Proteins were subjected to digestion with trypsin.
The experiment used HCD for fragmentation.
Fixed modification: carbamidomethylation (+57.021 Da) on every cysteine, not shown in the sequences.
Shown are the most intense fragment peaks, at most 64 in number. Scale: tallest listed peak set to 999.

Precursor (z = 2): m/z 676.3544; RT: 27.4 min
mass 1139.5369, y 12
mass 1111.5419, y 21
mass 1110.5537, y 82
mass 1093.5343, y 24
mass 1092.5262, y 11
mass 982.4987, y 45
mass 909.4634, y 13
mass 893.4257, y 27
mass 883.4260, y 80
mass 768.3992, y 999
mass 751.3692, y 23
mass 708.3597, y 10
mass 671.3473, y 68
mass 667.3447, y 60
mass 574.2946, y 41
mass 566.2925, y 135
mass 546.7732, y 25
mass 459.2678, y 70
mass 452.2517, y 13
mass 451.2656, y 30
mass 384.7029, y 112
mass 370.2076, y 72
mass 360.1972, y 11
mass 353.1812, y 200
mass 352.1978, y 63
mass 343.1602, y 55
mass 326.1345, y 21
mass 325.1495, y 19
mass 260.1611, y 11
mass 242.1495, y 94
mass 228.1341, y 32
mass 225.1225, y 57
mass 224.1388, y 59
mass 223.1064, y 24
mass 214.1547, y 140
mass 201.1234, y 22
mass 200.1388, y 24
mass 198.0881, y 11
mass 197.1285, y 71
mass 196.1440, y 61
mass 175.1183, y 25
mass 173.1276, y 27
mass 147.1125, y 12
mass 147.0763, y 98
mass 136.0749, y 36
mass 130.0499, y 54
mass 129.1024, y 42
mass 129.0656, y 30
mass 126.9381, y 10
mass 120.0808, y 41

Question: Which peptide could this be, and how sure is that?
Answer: QIQVDPPDVQGR (confidence 99%)

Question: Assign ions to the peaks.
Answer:
y7 768.40
b3-NH3 353.18
a2 214.15
b5-H2O 566.29
y7++ 384.70
b2 242.15
y10 1110.55
y8 883.43
b3 370.21
y4 459.27
y6 671.35
b3-H2O 352.20
p-H2O++ 667.34
b2-H2O 224.14
b2-NH3 225.12
internal QVD 343.16
y9 982.50
y5 574.29
internal QV 228.13
b4-H2O 451.27
y10-H2O++ 546.77
y1 175.12
y10-NH3 1093.53
internal QV-CO 200.14
y7-NH3 751.37
b4-NH3 452.25
y3 360.20

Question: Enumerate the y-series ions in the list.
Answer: y1, y3, y4, y5, y6, y7, y8, y9 and y10.